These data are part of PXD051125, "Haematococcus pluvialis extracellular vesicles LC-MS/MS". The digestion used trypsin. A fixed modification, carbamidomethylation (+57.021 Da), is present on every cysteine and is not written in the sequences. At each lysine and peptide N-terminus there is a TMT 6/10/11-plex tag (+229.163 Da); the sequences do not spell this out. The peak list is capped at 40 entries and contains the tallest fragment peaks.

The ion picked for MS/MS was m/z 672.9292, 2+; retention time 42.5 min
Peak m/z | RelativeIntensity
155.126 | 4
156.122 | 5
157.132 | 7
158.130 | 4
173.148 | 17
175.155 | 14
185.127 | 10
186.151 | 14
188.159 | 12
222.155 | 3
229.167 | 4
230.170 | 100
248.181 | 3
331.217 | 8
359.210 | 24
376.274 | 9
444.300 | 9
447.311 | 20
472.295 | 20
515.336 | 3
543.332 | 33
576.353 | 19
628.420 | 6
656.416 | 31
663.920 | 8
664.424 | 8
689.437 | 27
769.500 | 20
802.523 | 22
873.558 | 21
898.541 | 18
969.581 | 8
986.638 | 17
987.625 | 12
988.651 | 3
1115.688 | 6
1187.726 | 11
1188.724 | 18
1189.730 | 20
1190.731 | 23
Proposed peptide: ELALLEAK (prob. 99%)
Mass error: +0.6 ppm
Matched intensity: 72%
Cleavages seen: 7 of 7
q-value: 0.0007
Fragment assignments:
157.13: internal LA-CO
185.13: internal LA
230.17: cleaved tag
331.22: a_1
359.21: b_1
376.27: y_1
444.30: a_2
447.31: y_2
472.30: b_2
515.34: a_3
543.33: b_3
576.35: y_3
628.42: a_4
656.42: b_4
663.92: precursor-H2O++
664.42: precursor-H2O++ 13C
689.44: y_4
769.50: b_5
802.52: y_5
873.56: y_6
898.54: b_6
969.58: b_7
986.64: y_7